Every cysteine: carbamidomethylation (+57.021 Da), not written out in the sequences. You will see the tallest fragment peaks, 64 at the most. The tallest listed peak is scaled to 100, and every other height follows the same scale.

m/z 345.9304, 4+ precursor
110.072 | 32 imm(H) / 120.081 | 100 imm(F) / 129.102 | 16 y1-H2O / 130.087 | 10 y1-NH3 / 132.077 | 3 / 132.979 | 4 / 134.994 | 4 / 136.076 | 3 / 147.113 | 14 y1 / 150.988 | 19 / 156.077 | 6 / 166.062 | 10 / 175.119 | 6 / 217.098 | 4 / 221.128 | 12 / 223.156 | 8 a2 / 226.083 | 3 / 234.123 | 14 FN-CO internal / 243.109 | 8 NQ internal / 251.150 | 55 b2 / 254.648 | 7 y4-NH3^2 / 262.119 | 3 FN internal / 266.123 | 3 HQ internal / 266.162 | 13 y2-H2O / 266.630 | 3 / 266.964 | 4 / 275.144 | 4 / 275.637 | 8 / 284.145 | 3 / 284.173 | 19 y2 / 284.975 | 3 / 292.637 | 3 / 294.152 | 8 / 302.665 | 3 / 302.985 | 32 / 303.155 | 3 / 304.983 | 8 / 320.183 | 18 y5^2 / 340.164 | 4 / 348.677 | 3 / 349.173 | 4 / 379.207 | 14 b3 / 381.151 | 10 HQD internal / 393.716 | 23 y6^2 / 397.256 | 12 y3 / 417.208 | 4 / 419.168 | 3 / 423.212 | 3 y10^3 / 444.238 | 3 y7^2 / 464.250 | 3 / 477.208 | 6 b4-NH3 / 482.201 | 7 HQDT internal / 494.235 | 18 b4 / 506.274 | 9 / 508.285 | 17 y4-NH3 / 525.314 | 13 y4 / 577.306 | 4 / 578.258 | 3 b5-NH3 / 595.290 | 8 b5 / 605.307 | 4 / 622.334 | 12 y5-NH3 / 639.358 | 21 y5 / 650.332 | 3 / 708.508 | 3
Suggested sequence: LHQDTFNQLHK
ID confidence: near certain, 99%
Next best: -
Modifications: none | Chemical formula: C61H93N19O18 | Monoisotopic mass: 1379.6946 Da | Backbone bonds with an ion: 10 of 10 | Protein's organism: Homo sapiens

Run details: The material is from Homo sapiens. Peptides were produced with trypsin as the protease. Fragmentation was carried out by HCD.